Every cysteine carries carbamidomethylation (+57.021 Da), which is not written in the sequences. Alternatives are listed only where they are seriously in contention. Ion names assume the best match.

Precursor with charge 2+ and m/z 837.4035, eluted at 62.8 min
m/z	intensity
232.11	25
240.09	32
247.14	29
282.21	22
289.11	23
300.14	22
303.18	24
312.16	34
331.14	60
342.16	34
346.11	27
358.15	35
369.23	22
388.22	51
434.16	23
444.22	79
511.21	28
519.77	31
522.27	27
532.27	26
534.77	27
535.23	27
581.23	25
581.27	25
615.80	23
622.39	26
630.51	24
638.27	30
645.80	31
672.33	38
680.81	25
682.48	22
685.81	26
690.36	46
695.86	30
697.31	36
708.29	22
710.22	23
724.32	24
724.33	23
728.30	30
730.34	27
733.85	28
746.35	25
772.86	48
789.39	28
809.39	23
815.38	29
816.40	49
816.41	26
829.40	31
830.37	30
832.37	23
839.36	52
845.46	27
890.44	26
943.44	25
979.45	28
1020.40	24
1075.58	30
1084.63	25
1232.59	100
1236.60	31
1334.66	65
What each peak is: 690.36: y5 | 672.33: y10^2 | 331.14: b3 | 444.22: b4 | 232.11: a2
Top hit: CVALPWQEELCLR 30%
Measured neutral mass: 1672.792 Da

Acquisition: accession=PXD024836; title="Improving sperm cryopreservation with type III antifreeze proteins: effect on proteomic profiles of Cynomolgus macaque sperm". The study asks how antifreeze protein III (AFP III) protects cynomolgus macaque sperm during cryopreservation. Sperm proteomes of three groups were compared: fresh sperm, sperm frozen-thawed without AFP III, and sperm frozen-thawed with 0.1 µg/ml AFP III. The sample: organism: Macaca fascicularis; material: sperm. Protein cleavage by trypsin. For these measurements the instrument was timsTOF Pro.